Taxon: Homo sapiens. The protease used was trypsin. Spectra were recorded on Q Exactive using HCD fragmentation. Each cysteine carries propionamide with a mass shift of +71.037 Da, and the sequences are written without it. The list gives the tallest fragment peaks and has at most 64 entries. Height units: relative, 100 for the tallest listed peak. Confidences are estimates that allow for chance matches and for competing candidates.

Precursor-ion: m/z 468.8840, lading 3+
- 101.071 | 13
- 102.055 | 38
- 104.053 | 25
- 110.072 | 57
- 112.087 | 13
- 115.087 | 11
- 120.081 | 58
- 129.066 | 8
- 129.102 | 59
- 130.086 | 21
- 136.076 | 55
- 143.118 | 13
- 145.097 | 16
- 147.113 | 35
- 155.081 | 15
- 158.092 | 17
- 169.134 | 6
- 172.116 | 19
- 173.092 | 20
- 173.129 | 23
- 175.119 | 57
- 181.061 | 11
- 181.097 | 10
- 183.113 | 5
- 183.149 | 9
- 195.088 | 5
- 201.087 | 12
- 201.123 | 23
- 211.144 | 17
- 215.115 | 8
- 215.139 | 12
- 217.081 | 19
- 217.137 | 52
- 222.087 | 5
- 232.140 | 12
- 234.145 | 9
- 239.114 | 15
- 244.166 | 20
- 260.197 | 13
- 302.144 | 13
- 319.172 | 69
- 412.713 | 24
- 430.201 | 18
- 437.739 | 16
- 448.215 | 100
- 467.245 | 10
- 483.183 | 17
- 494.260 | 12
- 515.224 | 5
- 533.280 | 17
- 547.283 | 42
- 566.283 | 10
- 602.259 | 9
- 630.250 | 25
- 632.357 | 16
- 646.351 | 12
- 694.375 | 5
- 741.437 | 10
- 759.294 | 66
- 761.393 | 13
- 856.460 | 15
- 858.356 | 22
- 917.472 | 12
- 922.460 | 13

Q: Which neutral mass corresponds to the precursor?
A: 1403.630 Da [(m/z − 1.00728) × 3].

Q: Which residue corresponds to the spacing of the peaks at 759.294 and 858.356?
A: The distance between the peaks is 99.062, which fits the residue mass of valine (V), 99.068.

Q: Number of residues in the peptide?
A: The peptide is 12 residues long.

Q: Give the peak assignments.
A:
immonium E	102.06
immonium H	110.07
immonium R-17	112.09
immonium F	120.08
y1-17	158.09
y1	175.12
y2-17	215.12
a2	217.08
y2	232.14
internal TH	239.11
y3-17	302.14
y3	319.17
y4-18	430.20
y4	448.22
b4	483.18
internal ETHF	515.22
y5	547.28
a5	602.26
b5	630.25
y6	646.35
b6	759.29
b7	858.36
y8	922.46

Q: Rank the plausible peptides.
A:
1) DETHFEVVESGR (prob. 0.99)

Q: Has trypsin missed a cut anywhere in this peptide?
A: Zero.